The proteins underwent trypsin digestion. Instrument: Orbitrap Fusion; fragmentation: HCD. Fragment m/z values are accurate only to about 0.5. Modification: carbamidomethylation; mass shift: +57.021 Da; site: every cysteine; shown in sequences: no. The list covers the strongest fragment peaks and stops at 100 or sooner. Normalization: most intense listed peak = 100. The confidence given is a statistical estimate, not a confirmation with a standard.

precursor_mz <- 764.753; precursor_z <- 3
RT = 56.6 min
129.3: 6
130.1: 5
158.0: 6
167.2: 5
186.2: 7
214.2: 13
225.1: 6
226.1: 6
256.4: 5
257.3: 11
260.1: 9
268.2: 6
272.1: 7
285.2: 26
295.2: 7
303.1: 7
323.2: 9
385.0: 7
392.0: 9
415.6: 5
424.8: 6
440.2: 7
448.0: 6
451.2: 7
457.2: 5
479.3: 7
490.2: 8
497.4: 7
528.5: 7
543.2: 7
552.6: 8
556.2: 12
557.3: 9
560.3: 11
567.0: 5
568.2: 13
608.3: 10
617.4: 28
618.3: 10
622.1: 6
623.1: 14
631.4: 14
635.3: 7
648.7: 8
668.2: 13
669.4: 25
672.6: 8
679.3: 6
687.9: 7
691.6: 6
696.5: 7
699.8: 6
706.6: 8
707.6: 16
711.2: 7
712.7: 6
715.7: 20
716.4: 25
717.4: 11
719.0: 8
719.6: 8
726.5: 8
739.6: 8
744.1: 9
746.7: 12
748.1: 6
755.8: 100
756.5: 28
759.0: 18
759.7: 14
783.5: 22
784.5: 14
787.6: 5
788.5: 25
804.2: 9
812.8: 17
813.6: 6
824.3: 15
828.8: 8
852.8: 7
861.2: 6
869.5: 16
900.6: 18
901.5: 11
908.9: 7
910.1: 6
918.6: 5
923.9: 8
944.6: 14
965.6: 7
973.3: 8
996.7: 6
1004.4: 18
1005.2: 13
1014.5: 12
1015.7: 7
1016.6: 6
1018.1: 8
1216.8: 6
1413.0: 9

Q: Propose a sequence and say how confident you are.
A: HFTAVINPPQSSILAVGAGEKR (99%)

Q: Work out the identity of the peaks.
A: 755.8 -> y15++, 617.4 -> y6, 285.2 -> b2, 716.4 -> y7, 669.4 -> b6, 783.5 -> b7, 759.0 -> precursor-H2O+++, 900.6 -> y9, 812.8 -> y16++, 631.4 -> b12-H2O++, 784.5 -> b7 isotope, 556.2 -> b5, 746.7 -> y15-H2O++, 257.3 -> a2, 717.4 -> y7 isotope, 560.3 -> y5, 901.5 -> y9 isotope, 618.3 -> y6 isotope, 996.7 -> y10-NH3, 457.2 -> b4, 787.6 -> y8, 918.6 -> y18++

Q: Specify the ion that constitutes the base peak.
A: The ion at m/z 755.8 is y15++, corresponding to the last 15 residues (PPQSSILAVGAGEKR), charge 2+.

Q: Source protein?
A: Acetyltransferase component of pyruvate dehydrogenase complex (pdhC, Q8KTE7), residues 400 to 421 (other genes whose proteins hold it: 2).

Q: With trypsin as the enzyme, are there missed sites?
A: Total missed: 1 (after K21).